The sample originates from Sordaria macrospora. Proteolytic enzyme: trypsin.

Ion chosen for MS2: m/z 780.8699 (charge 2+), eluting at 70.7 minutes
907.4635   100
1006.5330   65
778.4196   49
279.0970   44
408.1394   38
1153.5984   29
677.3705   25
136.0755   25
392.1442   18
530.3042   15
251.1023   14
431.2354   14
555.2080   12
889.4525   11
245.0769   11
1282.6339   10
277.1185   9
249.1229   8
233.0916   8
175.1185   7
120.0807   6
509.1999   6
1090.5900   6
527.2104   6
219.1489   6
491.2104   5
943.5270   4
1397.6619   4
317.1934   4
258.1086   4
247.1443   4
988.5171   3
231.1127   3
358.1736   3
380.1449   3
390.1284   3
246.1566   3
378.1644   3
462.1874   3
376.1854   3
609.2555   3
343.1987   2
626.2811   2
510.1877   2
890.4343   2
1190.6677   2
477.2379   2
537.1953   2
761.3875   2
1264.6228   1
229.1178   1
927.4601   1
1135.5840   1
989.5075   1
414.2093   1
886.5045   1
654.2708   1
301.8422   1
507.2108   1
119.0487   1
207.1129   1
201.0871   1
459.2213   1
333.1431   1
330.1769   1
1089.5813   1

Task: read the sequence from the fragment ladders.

Neutral mass 1559.725 Da (precursor m/z 780.8699, 2+).

From the C-terminus, the y series, with water plus one proton (19.018) as its origin:
y1 175.1185: +156.1007 = R
y2 246.1566: +71.0381 = A
y3 317.1934: +71.0368 = A
y4 431.2354: +114.0420 = N
y5 530.3042: +99.0688 = V
y6 677.3705: +147.0663 = F
y7 778.4196: +101.0491 = T
y8 907.4635: +129.0439 = E
y9 1006.5330: +99.0695 = V
y10 1153.5984: +147.0654 = F
y11 1282.6339: +129.0355 = E
y12 1397.6619: +115.0280 = D
From the final y ion to the full peptide (MH+): 163.07 = Y

For the b series, read from the N-terminus and start from a proton (1.007):
b2 279.0970: +278.0897 = a gap consistent with D + Y, or F + M, or M + M(+15.99)
b3 408.1394: +129.0424 = E
b4 555.2080: +147.0686 = F
b5 654.2708: +99.0628 = V

YDEFVETFVNAAR, calculated mass 1559.726 Da, is the peptide that was matched.

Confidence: 0.99
Interpreted peaks: 120.0807: F immonium, 136.0755: Y immonium, 175.1185: y_1, 219.1489: internal-FV-CO, 229.1178: internal-VE, 231.1127: internal-TF-H2O, 245.0769: internal-DE, 246.1566: y_2, 247.1443: internal-FV, 249.1229: internal-TF, 251.1023: a_2, 277.1185: internal-EF, 279.0970: b_2, 317.1934: y_3, 358.1736: internal-EFV-H2O, 376.1854: internal-EFV, 378.1644: internal-ETF, 380.1449: a_3, 390.1284: b_3-H2O, 392.1442: internal-DEF, 408.1394: b_3, 414.2093: y_4-NH3, 431.2354: y_4, 491.2104: internal-DEFV, 527.2104: a_4, 530.3042: y_5, 537.1953: b_4-H2O, 555.2080: b_4, 626.2811: a_5, 654.2708: b_5, 677.3705: y_6, 761.3875: y_7-NH3, 778.4196: y_7, 889.4525: y_8-H2O, 890.4343: y_8-NH3, 907.4635: y_8, 988.5171: y_9-H2O, 989.5075: y_9-NH3, 1006.5330: y_9, 1135.5840: y_10-H2O, 1153.5984: y_10, 1264.6228: y_11-H2O, 1282.6339: y_11, 1397.6619: y_12